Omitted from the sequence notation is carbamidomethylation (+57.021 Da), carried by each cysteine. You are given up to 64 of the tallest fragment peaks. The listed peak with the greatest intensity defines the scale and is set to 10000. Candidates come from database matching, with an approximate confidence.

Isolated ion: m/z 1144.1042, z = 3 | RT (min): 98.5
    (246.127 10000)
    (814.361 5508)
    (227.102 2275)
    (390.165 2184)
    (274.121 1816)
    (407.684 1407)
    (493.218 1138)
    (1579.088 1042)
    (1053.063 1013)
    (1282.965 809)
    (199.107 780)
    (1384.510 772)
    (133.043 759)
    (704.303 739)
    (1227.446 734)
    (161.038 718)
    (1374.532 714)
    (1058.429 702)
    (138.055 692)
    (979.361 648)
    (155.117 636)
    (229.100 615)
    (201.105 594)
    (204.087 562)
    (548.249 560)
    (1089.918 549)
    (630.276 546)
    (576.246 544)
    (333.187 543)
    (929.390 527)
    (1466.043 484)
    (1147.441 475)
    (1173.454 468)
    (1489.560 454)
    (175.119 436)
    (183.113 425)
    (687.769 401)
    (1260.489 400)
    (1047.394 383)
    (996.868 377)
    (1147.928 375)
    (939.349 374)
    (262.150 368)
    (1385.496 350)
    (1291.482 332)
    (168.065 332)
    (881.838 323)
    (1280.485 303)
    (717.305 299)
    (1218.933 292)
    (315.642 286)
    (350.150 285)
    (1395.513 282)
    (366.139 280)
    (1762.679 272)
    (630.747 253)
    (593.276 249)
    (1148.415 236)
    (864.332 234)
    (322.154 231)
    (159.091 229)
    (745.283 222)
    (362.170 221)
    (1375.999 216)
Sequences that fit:
  CIPEYWQCDSVDDCLDNSDEDPSHCASR: confident
Mods: only the fixed ones
Molecular formula: C137H200N40O56S4
Precursor mass error: -0.2 ppm
Matched intensity: 82%
Cleavages seen: 22 of 27
Source protein: Low-density lipoprotein receptor-related protein 2 (Lrp2, A2ARV4)
Measured neutral mass: 3429.291 Da
Annotated peaks: a1 at 133.043, W immonium at 159.091, y1 at 175.119, internal PE-28 at 199.107, internal PE at 227.102, a2 at 246.127, y2 at 262.150, b2 at 274.121, y5^2 at 315.642, y3 at 333.187, y6-18^2 at 350.150, internal PEY at 390.165, y7^2 at 407.684, y4 at 493.218, internal PEYW at 576.246, y5 at 630.276, y11^2 at 630.747, y12^2 at 687.769, internal PEYWQ at 704.303, y6 at 717.305, y13^2 at 745.283, y7 at 814.361, internal PEYWQC at 864.332, y15^2 at 881.838, y8 at 929.390, y16^2 at 939.349, y17^2 at 996.868, y26^3 at 1053.063, y9 at 1058.429, y19^2 at 1089.918, y10 at 1173.454, y21-17^2 at 1218.933, y21^2 at 1227.446, y11 at 1260.489, y22-17^2 at 1282.965, y22^2 at 1291.482, y12 at 1374.532, y23-17^2 at 1375.999, y23^2 at 1384.510, y24^2 at 1466.043, y13 at 1489.560, y26^2 at 1579.088, y15 at 1762.679

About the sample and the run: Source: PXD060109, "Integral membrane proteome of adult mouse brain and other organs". The sample was taken from Mus musculus. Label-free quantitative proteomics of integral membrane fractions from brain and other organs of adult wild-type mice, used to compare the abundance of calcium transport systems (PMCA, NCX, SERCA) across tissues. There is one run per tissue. Recorded for this sample: genotype: wild type; material: kidney; extract: integral membrane fraction (carbonate-extracted); time: adult. The digest was prepared with trypsin.